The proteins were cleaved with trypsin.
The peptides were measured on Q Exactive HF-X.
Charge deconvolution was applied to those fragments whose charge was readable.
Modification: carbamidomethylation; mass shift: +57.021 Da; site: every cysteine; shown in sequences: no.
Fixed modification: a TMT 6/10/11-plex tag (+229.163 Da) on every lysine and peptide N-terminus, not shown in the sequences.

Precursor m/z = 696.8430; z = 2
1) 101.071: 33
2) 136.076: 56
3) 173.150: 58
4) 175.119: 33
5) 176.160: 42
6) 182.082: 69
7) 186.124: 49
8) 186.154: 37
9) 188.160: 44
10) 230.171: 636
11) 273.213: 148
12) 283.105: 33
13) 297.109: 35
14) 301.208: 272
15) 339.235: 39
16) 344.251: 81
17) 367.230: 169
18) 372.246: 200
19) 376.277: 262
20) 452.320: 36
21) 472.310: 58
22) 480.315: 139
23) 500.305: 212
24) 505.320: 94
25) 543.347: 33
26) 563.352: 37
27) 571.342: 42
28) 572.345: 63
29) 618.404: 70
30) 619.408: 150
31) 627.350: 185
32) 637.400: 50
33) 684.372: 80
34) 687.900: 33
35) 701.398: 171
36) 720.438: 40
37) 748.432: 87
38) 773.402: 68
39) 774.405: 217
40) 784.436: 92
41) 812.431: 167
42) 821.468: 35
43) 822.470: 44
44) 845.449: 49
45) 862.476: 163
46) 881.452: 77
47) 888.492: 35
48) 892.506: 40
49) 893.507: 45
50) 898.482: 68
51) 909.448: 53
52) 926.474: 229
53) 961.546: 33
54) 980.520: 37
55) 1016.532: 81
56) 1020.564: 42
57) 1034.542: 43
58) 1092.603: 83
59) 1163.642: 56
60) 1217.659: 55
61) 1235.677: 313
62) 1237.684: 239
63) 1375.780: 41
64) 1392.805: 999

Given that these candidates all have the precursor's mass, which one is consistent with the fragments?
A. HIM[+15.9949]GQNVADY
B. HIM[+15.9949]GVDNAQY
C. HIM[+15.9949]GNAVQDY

Answer A: HIM[+15.9949]GQNVADY. Matched b and y ions: 8 for A, 6 for B and 6 for C.

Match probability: 99%
Peak identities:
- 101.071: imm. Q
- 136.076: imm. Y
- 182.082: y1
- 230.171: intact tag
- 297.109: y2
- 339.235: a1
- 367.230: b1
- 452.320: a2
- 480.315: b2
- 563.352: b3-CH4SO
- 627.350: b3
- 684.372: b4
- 748.432: b5-CH4SO
- 784.436: a5
- 812.431: b5
- 862.476: b6-CH4SO
- 898.482: a6
- 909.448: b6-NH3
- 926.474: b6
- 961.546: b7-CH4SO